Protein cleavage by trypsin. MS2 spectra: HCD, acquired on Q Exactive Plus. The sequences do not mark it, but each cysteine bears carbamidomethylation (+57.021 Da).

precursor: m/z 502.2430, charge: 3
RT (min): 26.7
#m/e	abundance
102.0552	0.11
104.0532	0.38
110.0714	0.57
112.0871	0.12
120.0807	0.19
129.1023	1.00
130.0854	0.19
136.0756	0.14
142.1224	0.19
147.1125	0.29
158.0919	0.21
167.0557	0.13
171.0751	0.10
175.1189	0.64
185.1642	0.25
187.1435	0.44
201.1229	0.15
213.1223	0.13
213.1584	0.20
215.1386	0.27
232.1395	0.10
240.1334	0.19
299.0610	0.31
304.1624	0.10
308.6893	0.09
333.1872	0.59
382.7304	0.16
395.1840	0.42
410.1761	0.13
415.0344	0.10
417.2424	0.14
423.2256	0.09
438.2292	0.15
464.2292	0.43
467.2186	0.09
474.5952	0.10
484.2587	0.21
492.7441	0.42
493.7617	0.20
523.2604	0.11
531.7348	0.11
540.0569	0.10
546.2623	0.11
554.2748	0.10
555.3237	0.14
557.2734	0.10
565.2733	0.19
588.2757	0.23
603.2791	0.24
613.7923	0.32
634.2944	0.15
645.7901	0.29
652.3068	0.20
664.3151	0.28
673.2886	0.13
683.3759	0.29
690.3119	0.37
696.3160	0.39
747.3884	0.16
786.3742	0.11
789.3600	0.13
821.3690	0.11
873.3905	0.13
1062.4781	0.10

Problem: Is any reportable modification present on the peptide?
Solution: Yes, modified as follows: oxidation on M11.

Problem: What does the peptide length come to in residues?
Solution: Its length is 12 residues.

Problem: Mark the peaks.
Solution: 102.06 is imm. E, 104.05 is imm. M, 110.07 is imm. H, 129.10 is y1-18, 130.09 is y1-17, 147.11 is y1, 187.14 is a2, 215.14 is b2, 467.22 is y7^2+, 531.73 is y8^2+, 554.27 is b5-18, 588.28 is y9^2+, 613.79 is y10-64^2+, 645.79 is y10^2+, 664.32 is y11-64^2+, 673.29 is y5-17, 690.31 is y5, 696.32 is y11^2+, 1062.48 is y8

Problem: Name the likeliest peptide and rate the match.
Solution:
  LTDLEKDHVCM(+15.99)K (0.99)

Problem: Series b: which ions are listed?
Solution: b2.

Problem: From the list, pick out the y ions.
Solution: y1, y5, y7, y8, y9, y10 and y11.

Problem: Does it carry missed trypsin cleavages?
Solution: Missed cleavages: 1; C-terminal to K6.